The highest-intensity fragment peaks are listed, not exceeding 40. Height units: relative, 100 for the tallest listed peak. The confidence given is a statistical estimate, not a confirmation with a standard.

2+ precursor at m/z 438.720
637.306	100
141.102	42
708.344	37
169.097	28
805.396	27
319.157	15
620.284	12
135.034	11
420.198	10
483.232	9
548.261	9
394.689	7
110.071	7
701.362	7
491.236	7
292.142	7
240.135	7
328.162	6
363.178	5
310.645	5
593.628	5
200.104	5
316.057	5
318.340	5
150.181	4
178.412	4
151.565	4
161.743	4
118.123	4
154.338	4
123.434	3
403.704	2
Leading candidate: APAPGHQQA (confident)
Elemental formula: C37H57N13O12
Intensity explained: 83%
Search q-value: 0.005
Protein match: Perilipin-1 (PLIN1, O60240)
Organism: Homo sapiens
Neutral mass: 875.425 Da
Residues whose order the peaks leave open: P4-G5, H6-A9
Peaks accounted for: 483.232 = y4, 637.306 = y6, 319.157 = y6^2, 708.344 = y7, 805.396 = y8, 169.097 = b2, 240.135 = b3, 200.104 = y2-H2O, 328.162 = y3-H2O, 620.284 = y6-NH3, 310.645 = y6-NH3^2, 394.689 = y8-NH3^2, 141.102 = a2, 292.142 = PGH internal, 363.178 = APGH internal, 420.198 = PGHQ internal, 548.261 = PGHQQ internal, 110.071 = imm. H

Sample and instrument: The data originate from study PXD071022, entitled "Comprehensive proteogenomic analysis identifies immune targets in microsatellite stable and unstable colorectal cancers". Derived from Homo sapiens. Sample conditions: material: primary tumor tissue (large intestine); clinical group: mucinous adenocarcinoma; extract: HLA class I peptides (W6/32 immunoprecipitation). No digest: the peptides were measured without adding a protease. The data come from Orbitrap Ascend.